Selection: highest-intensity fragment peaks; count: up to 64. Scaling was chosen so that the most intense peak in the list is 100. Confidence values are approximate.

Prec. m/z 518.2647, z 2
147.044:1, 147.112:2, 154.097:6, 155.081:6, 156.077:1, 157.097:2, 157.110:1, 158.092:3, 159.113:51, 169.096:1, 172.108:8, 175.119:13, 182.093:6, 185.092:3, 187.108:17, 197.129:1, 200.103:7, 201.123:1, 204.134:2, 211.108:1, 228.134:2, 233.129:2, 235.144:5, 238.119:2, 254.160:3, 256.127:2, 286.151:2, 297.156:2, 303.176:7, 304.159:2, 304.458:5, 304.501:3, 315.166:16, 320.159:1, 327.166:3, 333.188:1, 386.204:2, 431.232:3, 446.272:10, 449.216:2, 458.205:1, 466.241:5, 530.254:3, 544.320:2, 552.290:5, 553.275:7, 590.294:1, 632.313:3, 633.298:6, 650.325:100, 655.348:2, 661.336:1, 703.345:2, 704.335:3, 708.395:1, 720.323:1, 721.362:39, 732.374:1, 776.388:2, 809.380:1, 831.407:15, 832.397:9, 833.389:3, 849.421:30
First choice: SVQAFQAER (moderate)
Fragment assignments:
| m/z | ion |
|---|---|
| 157.110 | y1-H2O |
| 158.092 | y1-NH3 |
| 159.113 | a2 |
| 169.096 | b2-H2O |
| 172.108 | int. QA-CO |
| 175.119 | y1 |
| 187.108 | b2 |
| 200.103 | int. QA |
| 228.134 | int. VQ |
| 286.151 | y2-H2O |
| 297.156 | b3-H2O |
| 304.159 | y2 |
| 315.166 | b3 |
| 386.204 | b4 |
| 632.313 | y5-H2O |
| 633.298 | y5-NH3 |
| 650.325 | y5 |
| 661.336 | b6 |
| 703.345 | y6-H2O |
| 704.335 | y6-NH3 |
| 721.362 | y6 |
| 732.374 | b7 |
| 831.407 | y7-H2O |
| 832.397 | y7-NH3 |
| 849.421 | y7 |

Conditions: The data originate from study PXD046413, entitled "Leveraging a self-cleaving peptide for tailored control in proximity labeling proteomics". The analysed material came from Homo sapiens. Experimental condition: material: cells; extract: streptavidin pull-down of biotinylated proteins. enzyme=trypsin. Source instrument: Q Exactive HF. Processing: isotope clusters collapsed and converted to charge 1; other peaks left as measured.